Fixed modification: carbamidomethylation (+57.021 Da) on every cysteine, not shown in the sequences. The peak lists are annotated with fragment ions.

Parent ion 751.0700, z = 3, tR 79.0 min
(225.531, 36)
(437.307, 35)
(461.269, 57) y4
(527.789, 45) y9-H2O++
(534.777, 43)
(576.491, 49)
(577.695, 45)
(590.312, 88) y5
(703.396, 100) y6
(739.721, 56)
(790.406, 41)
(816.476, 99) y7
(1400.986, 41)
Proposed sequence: EAETLHKELQQQIIELNSK
Chance of being right: 60%
Other contenders: other [40%]

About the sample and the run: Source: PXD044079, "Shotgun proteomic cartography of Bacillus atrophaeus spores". Sample organism: Bacillus atrophaeus ATCC 9372. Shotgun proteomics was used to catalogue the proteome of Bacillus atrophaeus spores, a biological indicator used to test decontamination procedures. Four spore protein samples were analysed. The sample: strain: ATCC 9372; material: spores; extract: SDS-PAGE single band, trypsin digest. Proteins were digested with trypsin. Which instrument? Q Exactive HF.